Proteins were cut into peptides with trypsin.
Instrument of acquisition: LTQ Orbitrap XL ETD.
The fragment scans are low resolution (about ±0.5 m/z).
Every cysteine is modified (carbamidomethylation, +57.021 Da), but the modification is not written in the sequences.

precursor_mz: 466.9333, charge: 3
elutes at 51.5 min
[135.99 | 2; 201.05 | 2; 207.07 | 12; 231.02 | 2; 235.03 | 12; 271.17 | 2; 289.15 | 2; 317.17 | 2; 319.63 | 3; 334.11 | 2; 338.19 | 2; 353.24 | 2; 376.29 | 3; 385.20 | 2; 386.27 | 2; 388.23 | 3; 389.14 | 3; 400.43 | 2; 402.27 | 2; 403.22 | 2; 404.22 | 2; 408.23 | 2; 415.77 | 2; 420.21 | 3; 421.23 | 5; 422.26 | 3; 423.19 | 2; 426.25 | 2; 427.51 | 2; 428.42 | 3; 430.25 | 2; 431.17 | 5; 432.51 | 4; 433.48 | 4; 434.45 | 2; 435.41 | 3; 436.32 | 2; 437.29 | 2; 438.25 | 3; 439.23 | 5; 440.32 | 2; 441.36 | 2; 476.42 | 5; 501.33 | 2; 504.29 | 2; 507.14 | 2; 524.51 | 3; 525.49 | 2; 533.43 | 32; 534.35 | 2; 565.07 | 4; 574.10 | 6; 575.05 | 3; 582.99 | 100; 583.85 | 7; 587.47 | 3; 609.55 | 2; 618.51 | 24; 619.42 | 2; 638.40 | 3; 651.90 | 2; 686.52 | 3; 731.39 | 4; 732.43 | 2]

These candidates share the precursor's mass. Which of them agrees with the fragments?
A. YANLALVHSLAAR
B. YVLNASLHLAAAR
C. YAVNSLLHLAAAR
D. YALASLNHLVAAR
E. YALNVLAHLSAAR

Option C: YAVNSLLHLAAAR. Series b and y, matched ions: 9 for A, 8 for B, 13 for C, 8 for D and 7 for E.

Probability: 99%
Peaks accounted for:
- y11++, 582.99
- y10++, 533.43
- y12++, 618.51
- b2, 235.03
- a2, 207.07
- y9++, 476.42
- b4-NH3, 431.17
- y4, 388.23
- y6, 638.40
- y7++, 376.29
- y5, 501.33
- b4-H2O, 430.25
- b3, 334.11